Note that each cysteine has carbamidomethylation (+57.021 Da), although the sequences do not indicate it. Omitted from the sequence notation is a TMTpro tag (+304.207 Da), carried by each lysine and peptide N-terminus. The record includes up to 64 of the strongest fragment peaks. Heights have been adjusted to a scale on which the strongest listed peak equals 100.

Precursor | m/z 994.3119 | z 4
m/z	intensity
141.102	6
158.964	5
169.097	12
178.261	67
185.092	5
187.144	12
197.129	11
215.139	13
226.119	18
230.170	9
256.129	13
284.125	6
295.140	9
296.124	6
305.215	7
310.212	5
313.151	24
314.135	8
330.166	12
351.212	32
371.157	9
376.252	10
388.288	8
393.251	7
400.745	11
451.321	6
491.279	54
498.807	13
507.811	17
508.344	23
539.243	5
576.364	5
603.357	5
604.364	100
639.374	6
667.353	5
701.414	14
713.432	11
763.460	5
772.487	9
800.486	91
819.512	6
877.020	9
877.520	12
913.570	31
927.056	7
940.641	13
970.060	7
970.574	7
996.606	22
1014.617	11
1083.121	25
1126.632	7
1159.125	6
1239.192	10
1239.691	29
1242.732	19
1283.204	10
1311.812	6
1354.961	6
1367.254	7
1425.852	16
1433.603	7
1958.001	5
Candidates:
1) ADLPVITIDPASPQSPESVDLVNEELKGK | 0.99
Modified residues: only the fixed ones | Molecular formula: C158[13C]21H296N36[15N]6O57 | Precursor mass error: +2.6 ppm | Matched intensity: 72% | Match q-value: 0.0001 | Taxon: Mus musculus | Neutral mass: 3973.218 Da
Assignments: PA-CO internal (141.102), PA internal (169.097), SP internal (185.092), IT-CO internal (187.144), PV internal (197.129), IT internal (215.139), PQ internal (226.119), PAS internal (256.129), DPA internal (284.125), SPQ-H2O internal (295.140), SPE-H2O internal (296.124), tag ion (305.215), LPV internal (310.212), SPQ internal (313.151), SPE internal (314.135), TID internal (330.166), DPAS internal (371.157), b1 (376.252), y1 (451.321), b2 (491.279), y2 (508.344), PQSPE internal (539.243), a3 (576.364), b3 (604.364), PVITID internal (639.374), b4 (701.414), y7²⁺ (713.432), a5 (772.487), b5 (800.486), y9²⁺ (819.512), y10²⁺ (877.020), y10²⁺+i (877.520), b6 (913.570), y3 (940.641), b7-H2O (996.606), b7 (1014.617), y14²⁺ (1083.121), y15²⁺ (1126.632), y17²⁺ (1239.192), b9 (1242.732), y6 (1311.812), y7 (1425.852)

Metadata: The biological source of the sample is Mus musculus. Proteolytic enzyme: trypsin. Acquisition details: instrument Orbitrap Fusion Lumos, fragmentation HCD.